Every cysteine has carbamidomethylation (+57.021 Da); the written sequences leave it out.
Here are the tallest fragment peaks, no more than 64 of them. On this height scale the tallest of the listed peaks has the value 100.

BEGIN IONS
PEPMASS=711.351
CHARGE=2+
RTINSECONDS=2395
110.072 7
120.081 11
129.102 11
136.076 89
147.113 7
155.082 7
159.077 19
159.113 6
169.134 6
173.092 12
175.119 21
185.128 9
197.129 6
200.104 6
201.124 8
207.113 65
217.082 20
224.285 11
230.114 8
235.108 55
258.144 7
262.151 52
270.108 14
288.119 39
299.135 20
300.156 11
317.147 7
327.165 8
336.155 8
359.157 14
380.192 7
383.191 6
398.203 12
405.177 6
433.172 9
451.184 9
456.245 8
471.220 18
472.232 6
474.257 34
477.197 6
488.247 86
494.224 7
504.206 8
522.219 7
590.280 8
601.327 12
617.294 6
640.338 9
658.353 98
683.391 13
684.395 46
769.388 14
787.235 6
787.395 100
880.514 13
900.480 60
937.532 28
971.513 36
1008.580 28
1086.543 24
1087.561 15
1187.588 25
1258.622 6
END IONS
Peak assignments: 136.076 (Imm-Y), 155.082 (internal-AT-H2O), 173.092 (internal-AT), 175.119 (y1), 185.128 (internal-AL), 207.113 (a2), 217.082 (internal-TD), 235.108 (b2), 262.151 (y2), 270.108 (internal-ATD-H2O), 288.119 (internal-ATD), 300.156 (internal-DAL), 336.155 (b3), 359.157 (internal-ATDA), 433.172 (b4-H2O), 451.184 (b4), 471.220 (y4-NH3), 488.247 (y4), 494.224 (a5), 504.206 (b5-H2O), 522.219 (b5), 601.327 (y5), 617.294 (b6-H2O), 640.338 (y6-H2O), 658.353 (y6), 769.388 (y7-H2O), 787.395 (y7), 900.480 (y8), 971.513 (y9), 1086.543 (y10), 1187.588 (y11), 1258.622 (y12)
Leading candidate: YATDALEGLPESR
Confidence: high, 99%
Calculated monoisotopic mass: 1420.6834 Da; Backbone bonds with an ion: 11 of 12; Neutral mass: 1420.687 Da

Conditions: Source species: Streptomyces peucetius subsp. caesius. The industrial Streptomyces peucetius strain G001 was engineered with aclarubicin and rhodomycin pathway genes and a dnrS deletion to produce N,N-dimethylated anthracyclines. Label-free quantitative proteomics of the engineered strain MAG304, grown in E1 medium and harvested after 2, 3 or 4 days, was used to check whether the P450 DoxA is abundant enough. The digesting enzyme was trypsin. Tandem mass spectra were obtained on Q Exactive HF by means of HCD fragmentation.